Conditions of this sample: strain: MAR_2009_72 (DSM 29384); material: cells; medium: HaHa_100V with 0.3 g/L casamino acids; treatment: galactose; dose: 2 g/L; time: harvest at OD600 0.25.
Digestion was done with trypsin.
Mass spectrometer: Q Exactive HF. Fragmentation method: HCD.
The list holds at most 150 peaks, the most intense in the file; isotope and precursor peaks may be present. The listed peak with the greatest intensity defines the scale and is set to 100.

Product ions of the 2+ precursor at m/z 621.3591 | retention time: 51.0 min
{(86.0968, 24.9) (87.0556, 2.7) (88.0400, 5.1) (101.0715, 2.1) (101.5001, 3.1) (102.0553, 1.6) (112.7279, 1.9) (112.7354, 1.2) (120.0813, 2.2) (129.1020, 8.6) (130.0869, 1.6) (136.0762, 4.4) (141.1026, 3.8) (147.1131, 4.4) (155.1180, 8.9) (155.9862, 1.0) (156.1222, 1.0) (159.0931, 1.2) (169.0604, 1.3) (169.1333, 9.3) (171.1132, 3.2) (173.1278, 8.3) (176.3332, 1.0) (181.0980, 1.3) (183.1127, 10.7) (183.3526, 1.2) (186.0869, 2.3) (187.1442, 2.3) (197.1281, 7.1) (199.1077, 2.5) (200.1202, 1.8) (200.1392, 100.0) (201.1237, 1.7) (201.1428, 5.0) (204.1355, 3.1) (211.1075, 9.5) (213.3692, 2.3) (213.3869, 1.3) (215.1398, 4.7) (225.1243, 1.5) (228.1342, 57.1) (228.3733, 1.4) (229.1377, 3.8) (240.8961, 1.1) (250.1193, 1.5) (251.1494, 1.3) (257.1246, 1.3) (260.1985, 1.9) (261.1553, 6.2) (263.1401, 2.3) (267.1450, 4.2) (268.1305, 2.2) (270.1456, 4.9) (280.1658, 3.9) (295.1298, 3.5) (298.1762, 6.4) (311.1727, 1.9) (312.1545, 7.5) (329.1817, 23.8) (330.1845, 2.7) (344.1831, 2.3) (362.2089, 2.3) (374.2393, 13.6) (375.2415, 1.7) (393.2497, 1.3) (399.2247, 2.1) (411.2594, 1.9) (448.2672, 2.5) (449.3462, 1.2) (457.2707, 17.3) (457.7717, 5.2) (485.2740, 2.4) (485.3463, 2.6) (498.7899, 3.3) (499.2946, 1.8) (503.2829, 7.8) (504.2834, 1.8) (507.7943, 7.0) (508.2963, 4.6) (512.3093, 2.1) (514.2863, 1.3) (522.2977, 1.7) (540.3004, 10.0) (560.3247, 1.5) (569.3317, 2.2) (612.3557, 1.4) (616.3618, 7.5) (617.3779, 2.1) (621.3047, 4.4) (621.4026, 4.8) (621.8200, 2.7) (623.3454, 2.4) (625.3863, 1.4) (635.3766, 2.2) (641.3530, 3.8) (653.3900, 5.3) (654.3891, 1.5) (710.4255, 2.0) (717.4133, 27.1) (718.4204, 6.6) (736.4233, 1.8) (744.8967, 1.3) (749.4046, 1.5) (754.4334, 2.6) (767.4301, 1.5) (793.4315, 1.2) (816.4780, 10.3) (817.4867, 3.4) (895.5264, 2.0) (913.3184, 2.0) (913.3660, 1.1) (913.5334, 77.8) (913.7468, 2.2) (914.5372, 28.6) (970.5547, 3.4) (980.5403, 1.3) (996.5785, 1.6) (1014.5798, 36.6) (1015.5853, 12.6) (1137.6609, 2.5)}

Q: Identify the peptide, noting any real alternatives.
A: NITPVTLELGGK (confidence 0.98)

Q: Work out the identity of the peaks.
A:
200.1392 a2+
913.5334 y9+
228.1342 b2+
1014.5798 y10+
914.5372 y9+ 13C
717.4133 y7+
86.0968 imm L/I
329.1817 b3+
457.2707 y9++
374.2393 y4+
1015.5853 y10+ 13C
183.1127 int. VT-H2O
816.4780 y8+
540.3004 int. PVTLE
211.1075 b2-NH3+
169.1333 int. PV-CO
129.1020 y1-H2O+
173.1278 int. VT-CO
503.2829 y5+
616.3618 y6+
312.1545 b3-NH3+
197.1281 int. PV
507.7943 y10++
718.4204 y7+ 13C
298.1762 int. TPV
261.1553 y3+
653.3900 int. PVTLEL
457.7717 y9++ 13C
201.1428 a2+ 13C
215.1398 int. IT
508.2963 y10++ 13C
147.1131 y1+
280.1658 int. TPV-H2O
229.1377 b2+ 13C
817.4867 y8+ 13C
498.7899 y10-H2O++
171.1132 int. LG
204.1355 y2+
330.1845 b3+ 13C
87.0556 a1+
199.1077 int. TP
448.2672 y9-H2O++
485.2740 y5-H2O+
344.1831 int. TLE
187.1442 int. IT-CO
399.2247 int. TPVT
895.5264 y9-H2O+
411.2594 int. ITPV
311.1727 b3-H2O+
504.2834 y5+ 13C
499.2946 y10-H2O++ 13C
375.2415 y4+ 13C
201.1237 int. VT
130.0869 y1-NH3+
102.0553 imm E
996.5785 y10-H2O+
654.3891 int. PVTLEL 13C
612.3557 precursor-H2O++
181.0980 int. TP-H2O

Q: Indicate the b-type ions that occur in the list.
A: b2 and b3.

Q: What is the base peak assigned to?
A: At m/z 200.1392 the ion is a2+, which denotes the first 2 residues (NI), charge 1+, minus CO.